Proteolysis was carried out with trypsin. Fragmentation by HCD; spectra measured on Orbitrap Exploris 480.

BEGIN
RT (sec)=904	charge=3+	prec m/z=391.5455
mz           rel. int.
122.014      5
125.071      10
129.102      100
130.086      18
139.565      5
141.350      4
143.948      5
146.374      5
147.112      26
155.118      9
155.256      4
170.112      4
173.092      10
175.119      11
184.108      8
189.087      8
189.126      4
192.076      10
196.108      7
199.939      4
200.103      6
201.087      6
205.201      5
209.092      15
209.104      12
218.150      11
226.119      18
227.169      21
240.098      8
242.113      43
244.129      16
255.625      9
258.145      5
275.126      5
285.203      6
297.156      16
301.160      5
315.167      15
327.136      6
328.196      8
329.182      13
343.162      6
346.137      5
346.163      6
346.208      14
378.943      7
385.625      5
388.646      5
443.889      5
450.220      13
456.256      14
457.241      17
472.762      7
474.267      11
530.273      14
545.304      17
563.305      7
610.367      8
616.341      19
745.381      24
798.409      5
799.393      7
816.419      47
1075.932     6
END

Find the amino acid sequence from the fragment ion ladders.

The precursor ion (m/z 391.5455, charge 3+) has a neutral mass of 1171.615 Da.

y series, C-terminal residue first, counted from water plus a proton (19.018):
y1 147.112: +128.094 = K
y2 218.150: +71.038 = A
y3 346.208: +128.058 = Q
y4 474.267: +128.059 = Q
y5 545.304: +71.037 = A
y6 616.341: +71.037 = A
y7 745.381: +129.040 = E
y8 816.419: +71.038 = A
From: last y ion; to: whole peptide (MH+); difference: 356.20 = an unread stretch

So far the sequence reads {356.20}AEAAQQAK, with masses in place of the unread parts.

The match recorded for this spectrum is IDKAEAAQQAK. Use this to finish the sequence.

356.20: IDK, 356.206 by calculation
Total: 1171.620 Da calculated, 1171.615 Da from the precursor.

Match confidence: 99%
Identified fragments: y(1)-H2O 129.102, y(1)-NH3 130.086, y(1) 147.112, y(2) 218.150, internal DKA 315.167, y(3)-H2O 328.196, y(3)-NH3 329.182, internal AEAA 343.162, y(3) 346.208, y(4)-H2O 456.256, y(4)-NH3 457.241, y(9)^2 472.762, y(4) 474.267, y(10)^2 530.273, y(5) 545.304, y(6) 616.341, y(7) 745.381, y(8)-H2O 798.409, y(8)-NH3 799.393, y(8) 816.419